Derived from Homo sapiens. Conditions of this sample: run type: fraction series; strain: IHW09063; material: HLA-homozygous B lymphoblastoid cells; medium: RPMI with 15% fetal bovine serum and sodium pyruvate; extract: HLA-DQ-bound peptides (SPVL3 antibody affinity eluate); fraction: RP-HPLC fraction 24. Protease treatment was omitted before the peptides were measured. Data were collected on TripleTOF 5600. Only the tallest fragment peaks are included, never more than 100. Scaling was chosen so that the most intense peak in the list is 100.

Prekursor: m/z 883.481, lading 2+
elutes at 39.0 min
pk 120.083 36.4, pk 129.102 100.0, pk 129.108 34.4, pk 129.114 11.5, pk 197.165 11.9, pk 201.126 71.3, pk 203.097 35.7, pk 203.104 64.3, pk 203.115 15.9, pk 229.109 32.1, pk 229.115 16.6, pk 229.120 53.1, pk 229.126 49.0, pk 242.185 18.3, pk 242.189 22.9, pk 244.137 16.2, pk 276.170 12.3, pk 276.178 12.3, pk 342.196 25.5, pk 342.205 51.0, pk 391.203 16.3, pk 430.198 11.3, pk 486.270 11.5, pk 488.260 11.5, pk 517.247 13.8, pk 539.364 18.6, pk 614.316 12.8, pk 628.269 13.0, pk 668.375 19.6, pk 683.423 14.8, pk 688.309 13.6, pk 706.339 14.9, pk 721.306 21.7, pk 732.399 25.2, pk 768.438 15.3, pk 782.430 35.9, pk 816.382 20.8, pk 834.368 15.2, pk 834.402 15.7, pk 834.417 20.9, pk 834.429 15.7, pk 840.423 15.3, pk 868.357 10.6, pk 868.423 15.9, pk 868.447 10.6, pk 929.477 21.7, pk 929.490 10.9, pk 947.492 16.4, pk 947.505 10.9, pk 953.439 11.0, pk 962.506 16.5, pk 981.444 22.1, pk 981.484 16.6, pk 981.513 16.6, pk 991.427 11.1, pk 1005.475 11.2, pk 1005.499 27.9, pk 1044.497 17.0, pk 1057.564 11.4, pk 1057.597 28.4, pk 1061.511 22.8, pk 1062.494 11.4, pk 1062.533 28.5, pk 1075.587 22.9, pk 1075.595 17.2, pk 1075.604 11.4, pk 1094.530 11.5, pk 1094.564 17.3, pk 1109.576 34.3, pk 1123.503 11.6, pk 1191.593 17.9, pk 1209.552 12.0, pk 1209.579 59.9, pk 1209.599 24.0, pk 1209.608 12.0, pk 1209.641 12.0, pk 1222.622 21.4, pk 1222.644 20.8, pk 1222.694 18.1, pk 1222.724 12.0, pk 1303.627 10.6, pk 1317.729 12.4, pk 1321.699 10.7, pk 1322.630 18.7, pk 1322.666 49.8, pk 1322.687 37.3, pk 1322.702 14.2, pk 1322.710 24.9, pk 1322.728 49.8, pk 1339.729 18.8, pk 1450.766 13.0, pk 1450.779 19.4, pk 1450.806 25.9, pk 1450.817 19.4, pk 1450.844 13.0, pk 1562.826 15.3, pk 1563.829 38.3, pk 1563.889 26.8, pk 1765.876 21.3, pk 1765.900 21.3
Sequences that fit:
#1 DLLFKDSADGFLKIPS, confident, 99%
PTMs: none; Intensity explained: 28%; Protein: Serotransferrin (TF, Q29443); Position in protein: 315-330; Precursor neutral mass: 1764.947 Da; Residues whose order the peaks leave open: D1-L2, F4-D6, S7-D9, P15-S16
Peak assignments: imm. F at 120.083, a(2)+ at 201.126, y(2)+ at 203.104, b(2)+ at 229.120, b(3)+ at 342.205, internal FKD at 391.203, y(5)-H2O+ at 539.364, b(6)+ at 732.399, b(14)++ at 782.430, b(9)+ at 1005.499, b(10)-H2O+ at 1044.497, b(10)+ at 1062.533, b(11)-H2O+ at 1191.593, b(11)+ at 1209.579, b(12)+ at 1322.666, b(13)+ at 1450.766, b(14)+ at 1563.829